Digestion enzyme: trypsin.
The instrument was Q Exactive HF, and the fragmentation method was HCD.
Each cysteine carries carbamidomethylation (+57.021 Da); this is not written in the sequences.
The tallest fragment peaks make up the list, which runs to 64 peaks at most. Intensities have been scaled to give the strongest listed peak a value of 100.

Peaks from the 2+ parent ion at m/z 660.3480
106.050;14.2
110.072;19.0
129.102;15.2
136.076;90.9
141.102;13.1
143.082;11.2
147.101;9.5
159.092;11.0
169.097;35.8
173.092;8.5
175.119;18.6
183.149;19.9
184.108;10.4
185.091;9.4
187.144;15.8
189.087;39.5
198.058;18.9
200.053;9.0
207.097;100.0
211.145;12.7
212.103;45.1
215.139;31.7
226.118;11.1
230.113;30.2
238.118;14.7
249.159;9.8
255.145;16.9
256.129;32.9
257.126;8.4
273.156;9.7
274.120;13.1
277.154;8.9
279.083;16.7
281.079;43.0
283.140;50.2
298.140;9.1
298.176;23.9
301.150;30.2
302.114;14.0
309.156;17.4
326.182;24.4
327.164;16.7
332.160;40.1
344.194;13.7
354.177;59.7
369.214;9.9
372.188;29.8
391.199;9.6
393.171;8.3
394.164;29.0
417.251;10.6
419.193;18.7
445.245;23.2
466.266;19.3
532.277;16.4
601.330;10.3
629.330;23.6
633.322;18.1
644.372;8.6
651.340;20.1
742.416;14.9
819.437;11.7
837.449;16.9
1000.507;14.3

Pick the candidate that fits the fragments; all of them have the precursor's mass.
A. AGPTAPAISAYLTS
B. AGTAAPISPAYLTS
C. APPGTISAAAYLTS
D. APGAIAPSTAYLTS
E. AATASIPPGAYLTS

Option B, AGTAAPISPAYLTS.

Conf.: 0.99
Assigned peaks:
207.097 y2
136.076 immonium Y
354.177 b5-H2O
283.140 b4-H2O
212.103 b3-H2O
332.160 internal PAY
189.087 y2-H2O
169.097 internal AP
256.129 internal SPA
215.139 internal LT
230.113 b3
301.150 b4
372.188 b5
298.176 internal PIS
629.330 internal PISPAY
445.245 internal PAYL
651.340 y6
183.149 internal PI-CO
466.266 internal PISPA
419.193 internal SPAY
633.322 y6-H2O
837.449 b10
187.144 internal LT-CO
238.118 internal SPA-H2O
1000.507 b11
106.050 y1
344.194 a5
141.102 internal AP-CO
211.145 internal PI
819.437 b10-H2O
143.082 internal AA
369.214 internal APIS
249.159 internal YL-CO
273.156 a4
185.091 internal SP
277.154 internal YL
173.092 internal TA